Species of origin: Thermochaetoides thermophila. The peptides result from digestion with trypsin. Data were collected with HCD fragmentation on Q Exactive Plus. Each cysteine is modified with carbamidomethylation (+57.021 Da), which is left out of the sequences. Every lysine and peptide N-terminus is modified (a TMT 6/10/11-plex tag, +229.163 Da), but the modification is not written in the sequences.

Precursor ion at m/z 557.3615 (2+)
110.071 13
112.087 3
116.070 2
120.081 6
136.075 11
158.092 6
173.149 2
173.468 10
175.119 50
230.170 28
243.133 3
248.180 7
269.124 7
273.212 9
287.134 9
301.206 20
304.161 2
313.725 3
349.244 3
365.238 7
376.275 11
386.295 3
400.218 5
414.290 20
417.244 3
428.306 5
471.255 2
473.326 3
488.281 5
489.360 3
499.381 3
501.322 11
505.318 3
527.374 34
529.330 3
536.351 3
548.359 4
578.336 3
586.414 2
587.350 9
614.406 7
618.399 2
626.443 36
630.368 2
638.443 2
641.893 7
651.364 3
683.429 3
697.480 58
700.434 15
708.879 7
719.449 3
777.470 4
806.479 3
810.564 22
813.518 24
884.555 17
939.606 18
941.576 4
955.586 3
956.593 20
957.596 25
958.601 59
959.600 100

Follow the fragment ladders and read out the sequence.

The 2+ precursor at m/z 557.3615 corresponds to a neutral mass of 1112.708 Da.

y ions, from the C-terminus, starting at water plus a proton (19.018):
y1 175.119: +156.101 = R
y2 304.161: +129.042 = E
y3 417.244: +113.083 = L/I
y4 488.281: +71.037 = A
y5 587.350: +99.069 = V
y6 700.434: +113.084 = L/I
y7 813.518: +113.084 = L/I
Between the last y ion and the whole peptide (MH+): 300.20 = A with the terminal +229.16

Take a proton (1.007) as the start and read the b series from the N-terminus:
b1 301.206: +300.199 = A with the terminal +229.16
b2 414.290: +113.084 = L/I
b3 527.374: +113.084 = L/I
b4 626.443: +99.069 = V
b5 697.480: +71.037 = A
b6 810.564: +113.084 = L/I
b7 939.606: +129.042 = E
MH+ minus water minus the last b ion: 156.10 = R

The match is the peptide ALIVALER. Its calculated mass is 1112.712 Da. Caveat: nothing in these steps tells L from I.

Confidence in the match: 0.99
Assignments:
- 175.119: y1
- 304.161: y2
- 417.244: y3
- 488.281: y4
- 587.350: y5
- 700.434: y6
- 813.518: y7
- 301.206: b1
- 414.290: b2
- 527.374: b3
- 626.443: b4
- 697.480: b5
- 810.564: b6
- 939.606: b7
- 158.092: y1-NH3
- 287.134: y2-NH3
- 400.218: y3-NH3
- 471.255: y4-NH3
- 273.212: a1
- 386.295: a2
- 499.381: a3
- 548.359: precursor-H2O^2
- 243.133: int LE
- 112.087: imm R-NH3
- 230.170: cleaved tag